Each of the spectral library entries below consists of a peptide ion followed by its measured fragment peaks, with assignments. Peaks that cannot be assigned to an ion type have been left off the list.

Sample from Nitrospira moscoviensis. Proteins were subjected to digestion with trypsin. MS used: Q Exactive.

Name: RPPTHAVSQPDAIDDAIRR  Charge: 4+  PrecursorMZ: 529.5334
157.1085 = 90 = y1-H2O,
158.0924 = 71 = y1-NH3,
175.1194 = 999 = y1,
258.1750 = 242 = y4++,
284.1258 = 189 = int. PDA,
286.1563 = 222 = b5-H2O++,
295.1646 = 719 = b5++,
315.6891 = 227 = y5++,
330.6827 = 646 = b6++,
414.7272 = 153 = b8-H2O++,
423.7363 = 90 = b8++,
424.2698 = 69 = a4,
434.2535 = 131 = b4-H2O,
452.2640 = 315 = b4,
465.2631 = 424 = y8++,
512.2401 = 88 = int. PDAID,
515.3415 = 151 = y4,
561.3286 = 72 = a5,
571.3041 = 359 = y10++,
589.3215 = 315 = b5,
613.3461 = 89 = y5-NH3,
626.8286 = 103 = y11-NH3++,
630.3742 = 130 = y5,
632.3690 = 101 = a6,
660.3613 = 194 = b6,
678.8463 = 292 = y12++,
728.3766 = 219 = y13++,
828.4528 = 87 = b8-H2O,
974.5248 = 74 = b9
Probability correct: 0.99

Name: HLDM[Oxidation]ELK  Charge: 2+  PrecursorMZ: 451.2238
84.0448 = 104 = immonium E-H2O,
84.0810 = 809 = immonium K-NH3,
86.0967 = 881 = immonium L/I,
101.1073 = 45 = immonium K,
102.0552 = 80 = immonium E,
104.0529 = 71 = immonium M,
110.0711 = 831 = immonium H,
129.1018 = 999 = y1-H2O,
130.0859 = 360 = y1-NH3,
147.1120 = 542 = y1,
223.1543 = 189 = a2,
251.1486 = 203 = b2,
260.1960 = 118 = y2,
338.1806 = 68 = a3,
366.1734 = 39 = b3,
419.2235 = 102 = precursor-CH4SO++,
513.2062 = 60 = b4,
578.2512 = 66 = b5-CH4SO,
642.2495 = 70 = b5
Probability correct: 0.95

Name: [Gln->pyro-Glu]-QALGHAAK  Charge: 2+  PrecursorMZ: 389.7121
84.0445 = 51 = a1,
84.0809 = 420 = immonium K-NH3,
86.0965 = 999 = immonium L/I,
110.0711 = 167 = immonium H,
129.1016 = 415 = y1-H2O,
130.0856 = 241 = y1-NH3,
147.1119 = 346 = y1,
155.0809 = 80 = a2,
183.0755 = 25 = b2,
200.1396 = 28 = y2-H2O,
213.6258 = 38 = y4++,
218.1484 = 147 = y2,
266.1245 = 58 = int. GHA,
289.1858 = 82 = y3,
296.1591 = 29 = b3,
298.6786 = 50 = y6++,
337.1600 = 38 = int. GHAA,
426.2440 = 21 = y4,
462.2439 = 42 = a5,
483.2629 = 118 = y5,
490.2373 = 60 = b5,
561.2751 = 38 = b6,
596.3464 = 28 = y6
Probability correct: 0.99

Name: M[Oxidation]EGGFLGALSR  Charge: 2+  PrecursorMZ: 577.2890
84.0452 = 176 = immonium E-H2O,
86.0972 = 999 = immonium L/I,
102.0556 = 85 = immonium E,
104.0536 = 73 = immonium M,
112.0874 = 43 = immonium R-NH3,
120.0812 = 400 = immonium F,
175.1193 = 242 = y1,
213.0869 = 62 = b2-CH4SO,
242.1500 = 69 = int. LGA,
249.0907 = 116 = a2,
259.0749 = 67 = b2-H2O,
262.1516 = 49 = y2,
270.1092 = 30 = b3-CH4SO,
277.0864 = 91 = b2,
334.1078 = 42 = b3,
375.2348 = 44 = y3,
391.1298 = 34 = b4,
446.2713 = 34 = y4,
503.2957 = 284 = y5,
616.3795 = 163 = y6,
763.4457 = 42 = y7,
820.4708 = 80 = y8,
877.4904 = 241 = y9,
988.5179 = 27 = y10-H2O
Probability correct: 0.99

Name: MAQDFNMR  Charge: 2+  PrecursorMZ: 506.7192
84.0446 = 208 = immonium Q-NH3,
87.0555 = 52 = immonium N,
101.0709 = 420 = immonium Q,
104.0528 = 824 = immonium M,
112.0869 = 45 = immonium R-NH3,
120.0804 = 999 = immonium F,
158.0916 = 59 = y1-NH3,
175.0892 = 579 = a2,
175.1180 = 343 = y1,
200.1018 = 75 = int. AQ,
203.0841 = 184 = b2,
244.0913 = 57 = int. QD,
262.1158 = 29 = int. FN,
275.6240 = 27 = y4-NH3++,
289.1305 = 55 = y2-NH3,
306.1583 = 98 = y2,
315.1283 = 51 = int. AQD,
331.1435 = 38 = b3,
396.6747 = 203 = y6-H2O++,
403.1717 = 66 = y3-NH3,
420.1992 = 99 = y3,
550.2434 = 41 = y4-NH3,
567.2668 = 402 = y4,
682.2933 = 337 = y5,
793.3254 = 138 = y6-NH3,
810.3506 = 245 = y6,
864.3563 = 27 = y7-NH3,
881.3874 = 168 = y7
Probability correct: 0.99

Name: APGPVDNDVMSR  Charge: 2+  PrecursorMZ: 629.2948
112.0868 = 74 = immonium R-NH3,
127.0862 = 349 = int. PG-CO,
141.1014 = 999 = a2,
155.0806 = 643 = int. PG,
157.1071 = 92 = y1-H2O,
158.0924 = 91 = y1-NH3,
169.0965 = 534 = b2,
169.1326 = 500 = int. PV-CO,
175.1178 = 477 = y1,
197.1277 = 188 = int. PV,
208.1065 = 56 = b3-H2O,
226.1178 = 128 = b3,
245.1234 = 65 = y2-NH3,
254.1492 = 138 = int. GPV,
262.1488 = 99 = y2,
312.1543 = 138 = int. PVD,
351.1992 = 79 = int. PGPV,
369.1726 = 68 = int. GPVD,
393.1886 = 197 = y3,
466.2271 = 97 = int. PGPVD,
492.2573 = 481 = y4,
516.7405 = 576 = y9++,
593.7763 = 469 = y11++,
607.2827 = 140 = y5,
721.3267 = 529 = y6,
836.3504 = 952 = y7,
935.4150 = 374 = y8,
1032.4706 = 285 = y9,
1089.4907 = 930 = y10
Probability correct: 0.99